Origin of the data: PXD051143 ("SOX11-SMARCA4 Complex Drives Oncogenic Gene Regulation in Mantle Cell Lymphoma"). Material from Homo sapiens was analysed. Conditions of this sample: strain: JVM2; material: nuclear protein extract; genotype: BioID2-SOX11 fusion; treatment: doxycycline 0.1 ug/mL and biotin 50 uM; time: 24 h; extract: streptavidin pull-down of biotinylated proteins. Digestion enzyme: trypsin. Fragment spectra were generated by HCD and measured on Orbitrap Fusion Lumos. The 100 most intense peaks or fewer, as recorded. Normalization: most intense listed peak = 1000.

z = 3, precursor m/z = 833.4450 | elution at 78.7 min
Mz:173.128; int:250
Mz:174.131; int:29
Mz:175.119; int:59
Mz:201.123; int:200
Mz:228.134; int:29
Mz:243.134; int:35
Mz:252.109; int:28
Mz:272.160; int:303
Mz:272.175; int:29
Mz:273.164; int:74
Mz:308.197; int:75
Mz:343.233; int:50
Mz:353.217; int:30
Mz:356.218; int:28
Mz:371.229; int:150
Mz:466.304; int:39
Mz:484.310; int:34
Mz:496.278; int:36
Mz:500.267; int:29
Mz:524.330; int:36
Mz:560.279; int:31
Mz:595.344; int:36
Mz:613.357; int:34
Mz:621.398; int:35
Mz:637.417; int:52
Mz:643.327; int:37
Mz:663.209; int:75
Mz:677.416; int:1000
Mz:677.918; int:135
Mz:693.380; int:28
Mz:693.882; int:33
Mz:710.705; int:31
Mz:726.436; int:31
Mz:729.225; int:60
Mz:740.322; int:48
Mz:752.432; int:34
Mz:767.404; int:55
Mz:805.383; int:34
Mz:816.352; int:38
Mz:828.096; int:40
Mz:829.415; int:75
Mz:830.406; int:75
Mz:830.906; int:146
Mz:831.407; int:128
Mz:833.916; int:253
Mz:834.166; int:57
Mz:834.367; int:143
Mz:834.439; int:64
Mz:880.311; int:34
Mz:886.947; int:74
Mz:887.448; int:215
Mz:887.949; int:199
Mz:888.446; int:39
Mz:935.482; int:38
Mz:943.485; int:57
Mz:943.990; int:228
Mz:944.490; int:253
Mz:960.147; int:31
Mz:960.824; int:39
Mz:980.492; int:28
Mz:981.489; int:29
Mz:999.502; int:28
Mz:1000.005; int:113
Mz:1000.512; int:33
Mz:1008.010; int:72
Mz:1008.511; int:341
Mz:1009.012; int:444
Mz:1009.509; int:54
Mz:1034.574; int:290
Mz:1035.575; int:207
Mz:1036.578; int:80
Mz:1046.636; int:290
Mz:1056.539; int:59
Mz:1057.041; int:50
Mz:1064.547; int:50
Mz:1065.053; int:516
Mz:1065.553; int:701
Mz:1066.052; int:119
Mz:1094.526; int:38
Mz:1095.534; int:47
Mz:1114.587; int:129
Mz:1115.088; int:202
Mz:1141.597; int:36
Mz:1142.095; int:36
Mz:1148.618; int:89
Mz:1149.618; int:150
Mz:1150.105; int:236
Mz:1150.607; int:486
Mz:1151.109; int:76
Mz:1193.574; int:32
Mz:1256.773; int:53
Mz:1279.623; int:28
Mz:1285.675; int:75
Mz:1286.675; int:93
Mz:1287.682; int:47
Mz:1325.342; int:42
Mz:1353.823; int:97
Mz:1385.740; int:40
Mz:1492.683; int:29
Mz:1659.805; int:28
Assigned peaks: 272.160 is b_3, 1034.574 is y_9, 173.128 is a_2, 1035.575 is y_9 13C, 201.123 is b_2, 371.229 is b_4, 1149.618 is y_20^2, 830.906 is y_14^2 13C, 1114.587 is b_10, 831.407 is y_14^2 13C2, 1286.675 is y_11 13C, 1148.618 is y_10, 1036.578 is y_9 13C2, 1285.675 is y_11, 830.406 is y_14^2, 273.164 is b_3 13C, 886.947 is y_15^2, 1008.010 is y_17^2, 175.119 is y_1, 943.485 is y_16^2, 637.417 is y_5, 343.233 is a_4, 1064.547 is y_18^2, 1287.682 is y_11 13C2, 466.304 is b_5-H2O, 595.344 is b_6-H2O, 524.330 is y_4, 484.310 is b_5, 752.432 is y_6, 613.357 is b_6, 726.436 is b_7, 353.217 is b_4-H2O, 174.131 is a_2 13C, 999.502 is y_17-NH3^2, 1659.805 is y_14, 356.218 is LEL internal
Best candidate: SIAVLELIC[Carbamidomethyl]DVHNPGQDLVIHR, confident
Modifications: carbamidomethylation on C9
Monoisotopic mass: 2497.3111 Da
Error: +0.8 ppm
Explained intensity: 29%
Backbone bonds with an ion: 15 of 21
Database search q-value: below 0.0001
Precursor neutral mass: 2497.313 Da